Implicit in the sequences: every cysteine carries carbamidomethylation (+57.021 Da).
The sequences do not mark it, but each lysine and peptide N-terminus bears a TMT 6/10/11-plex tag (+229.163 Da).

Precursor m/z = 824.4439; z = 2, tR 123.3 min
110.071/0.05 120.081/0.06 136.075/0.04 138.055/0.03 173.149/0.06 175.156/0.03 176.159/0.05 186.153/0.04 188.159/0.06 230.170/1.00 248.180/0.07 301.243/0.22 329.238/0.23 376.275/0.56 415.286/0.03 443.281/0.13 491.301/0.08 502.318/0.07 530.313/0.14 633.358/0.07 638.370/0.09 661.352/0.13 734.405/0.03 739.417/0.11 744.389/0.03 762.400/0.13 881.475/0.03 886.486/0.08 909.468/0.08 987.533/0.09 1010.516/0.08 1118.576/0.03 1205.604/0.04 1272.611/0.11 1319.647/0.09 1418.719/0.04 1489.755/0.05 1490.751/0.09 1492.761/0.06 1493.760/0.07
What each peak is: y(1) +K at 376.275, y(2) +D at 491.301, y(3) +F at 638.370, y(4) +T at 739.417, y(5) +F at 886.486, y(6) +T at 987.533, y(7) +M at 1118.576, y(8) +S at 1205.604, y(9) +N at 1319.647, b(1) +V at 329.238, b(2) +N at 443.281, b(3) +S at 530.313, b(4) +M at 661.352, b(5) +T at 762.400, b(6) +F at 909.468, b(7) +T at 1010.516, b(9) +FD at 1272.611, b(5)-H2O at 744.389, a(1) at 301.243, a(2) at 415.286, a(3) at 502.318, a(4) at 633.358, a(5) at 734.405, a(6) at 881.475, immonium F at 120.081, cleaved tag at 230.170
Proposed sequence: VNSMTFTFDK
Estimated probability: 0.99
Formula: C69[13C]8H120N14[15N]2O21S
Precursor error: -0.7 ppm
Intensity explained: 83%
Cleavages seen: 9 of 9
Source protein: BOS complex subunit NOMO1 (Nomo1, Q6GQT9)

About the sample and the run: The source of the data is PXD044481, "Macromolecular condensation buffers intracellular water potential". Species of origin: Mus musculus. Experimental condition: material: primary lung fibroblasts; tmt channels: control, hypoosmotic, hyperosmotic, low temperature, high temperature (duplicates) mixed in one run. Peptides were generated by digestion with trypsin. MS2 spectra: HCD, acquired on Q Exactive.